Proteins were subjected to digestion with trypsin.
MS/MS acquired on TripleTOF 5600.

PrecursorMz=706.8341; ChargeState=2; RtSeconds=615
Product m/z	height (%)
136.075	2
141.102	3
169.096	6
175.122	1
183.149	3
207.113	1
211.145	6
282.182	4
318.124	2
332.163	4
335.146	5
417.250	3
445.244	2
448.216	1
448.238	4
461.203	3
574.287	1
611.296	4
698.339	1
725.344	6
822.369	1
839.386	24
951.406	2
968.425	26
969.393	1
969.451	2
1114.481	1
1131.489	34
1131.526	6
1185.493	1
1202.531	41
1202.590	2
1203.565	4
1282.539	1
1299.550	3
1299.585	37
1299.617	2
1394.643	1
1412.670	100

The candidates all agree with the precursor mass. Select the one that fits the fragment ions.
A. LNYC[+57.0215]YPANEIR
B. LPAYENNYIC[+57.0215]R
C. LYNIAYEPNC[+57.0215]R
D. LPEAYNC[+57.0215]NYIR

It is B, LPAYENNYIC[+57.0215]R. How many b and y ions does each candidate match? 3 for A, 14 for B, 3 for C and 7 for D.

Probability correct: 99%
Annotated peaks: [(136.08, "imm. Y"), (141.10, "int(PA-CO)"), (169.10, "int(PA)"), (175.12, "y1"), (183.15, "a2"), (211.15, "b2"), (282.18, "b3"), (318.12, "y2-NH3"), (332.16, "int(PAY)"), (335.15, "y2"), (417.25, "a4"), (445.24, "b4"), (448.24, "y3"), (461.20, "int(PAYE)"), (574.29, "b5"), (611.30, "y4"), (725.34, "y5"), (822.37, "y6-NH3"), (839.39, "y6"), (951.41, "y7-NH3"), (968.43, "y7"), (1114.48, "y8-NH3"), (1131.49, "y8"), (1185.49, "y9-NH3"), (1202.53, "y9"), (1282.54, "y10-NH3"), (1299.59, "y10"), (1412.67, "prec")]